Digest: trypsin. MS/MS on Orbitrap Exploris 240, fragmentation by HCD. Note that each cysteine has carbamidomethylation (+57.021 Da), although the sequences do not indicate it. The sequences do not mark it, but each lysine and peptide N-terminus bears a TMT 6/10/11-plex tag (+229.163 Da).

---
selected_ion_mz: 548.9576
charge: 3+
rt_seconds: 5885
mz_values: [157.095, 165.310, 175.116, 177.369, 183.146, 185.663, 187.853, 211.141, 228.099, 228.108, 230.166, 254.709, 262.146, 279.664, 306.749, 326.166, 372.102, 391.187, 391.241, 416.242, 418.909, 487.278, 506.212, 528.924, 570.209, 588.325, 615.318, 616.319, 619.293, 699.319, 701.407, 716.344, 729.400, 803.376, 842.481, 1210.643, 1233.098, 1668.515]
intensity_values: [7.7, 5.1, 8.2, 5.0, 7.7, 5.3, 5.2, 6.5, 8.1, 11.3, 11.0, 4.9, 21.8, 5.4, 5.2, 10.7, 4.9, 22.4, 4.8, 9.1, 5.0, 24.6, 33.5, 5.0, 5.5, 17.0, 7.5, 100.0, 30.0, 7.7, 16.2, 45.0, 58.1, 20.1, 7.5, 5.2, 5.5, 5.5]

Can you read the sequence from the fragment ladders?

Charge 3+ and m/z 548.9576 put the neutral mass of the precursor at 1643.851 Da.

y series, C-terminal residue first, counted from water plus a proton (19.018):
y1 175.116: +156.098 = R
y2 262.146: +87.030 = S
y3 391.187: +129.041 = E
y4 506.212: +115.025 = D
y5 619.293: +113.081 = L/I
y6 716.344: +97.051 = P
y7 803.376: +87.032 = S
Remainder from the last y ion to MH+: 841.48 = a gap, not read here

From a start of one proton (1.007), the b ions read from the N-terminal end:
b1 416.242: +415.235 = W with the terminal +229.16
b2 487.278: +71.036 = A
b3 616.319: +129.041 = E
b4 729.400: +113.081 = L/I
b5 842.481: +113.081 = L/I

WAELLSPLDESR matches; calculated mass 1643.872 Da. Telling L from I takes more than these masses.

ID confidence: 0.99
Explained peaks:
175.116  y1
262.146  y2
391.187  y3
506.212  y4
619.293  y5
716.344  y6
803.376  y7
416.242  b1
487.278  b2
616.319  b3
729.400  b4
842.481  b5
699.319  y6-NH3
588.325  a3
701.407  a4
183.146  PL-CO internal
211.141  PL internal
326.166  PLD internal
230.166  whole tag